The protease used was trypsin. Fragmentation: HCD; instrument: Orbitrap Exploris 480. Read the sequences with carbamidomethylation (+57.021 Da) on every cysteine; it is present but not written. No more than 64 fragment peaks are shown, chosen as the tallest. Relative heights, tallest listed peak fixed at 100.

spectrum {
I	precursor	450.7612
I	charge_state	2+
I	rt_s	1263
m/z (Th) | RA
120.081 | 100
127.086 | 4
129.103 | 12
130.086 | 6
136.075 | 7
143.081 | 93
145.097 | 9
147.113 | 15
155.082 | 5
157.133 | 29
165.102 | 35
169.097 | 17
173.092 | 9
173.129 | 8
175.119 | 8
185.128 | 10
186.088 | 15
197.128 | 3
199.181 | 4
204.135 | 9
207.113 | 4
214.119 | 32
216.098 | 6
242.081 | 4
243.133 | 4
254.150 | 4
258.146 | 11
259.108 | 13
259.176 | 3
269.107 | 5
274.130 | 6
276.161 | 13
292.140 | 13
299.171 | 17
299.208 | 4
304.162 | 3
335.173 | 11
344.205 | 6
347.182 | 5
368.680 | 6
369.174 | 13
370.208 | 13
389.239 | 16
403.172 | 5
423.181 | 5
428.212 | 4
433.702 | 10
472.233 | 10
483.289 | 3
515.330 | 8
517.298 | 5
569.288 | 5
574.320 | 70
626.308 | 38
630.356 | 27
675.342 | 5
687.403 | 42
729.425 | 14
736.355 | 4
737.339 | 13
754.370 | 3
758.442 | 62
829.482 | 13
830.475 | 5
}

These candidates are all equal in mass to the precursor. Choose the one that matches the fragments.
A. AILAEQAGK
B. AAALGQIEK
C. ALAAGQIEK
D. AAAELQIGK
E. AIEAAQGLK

Best fit: B
The matched b and y ions number 4 for A, 10 for B, 7 for C, 8 for D and 3 for E.

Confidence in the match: 0.99
Labelled peaks: 129.103 y1-H2O, 130.086 y1-NH3, 143.081 b2, 147.113 y1, 214.119 b3, 258.146 y2-H2O, 299.171 int(LGQ), 344.205 y6²⁺, 370.208 int(ALGQ), 389.239 y3, 428.212 int(GQIE), 517.298 y4, 574.320 y5, 687.403 y6, 758.442 y7, 829.482 y8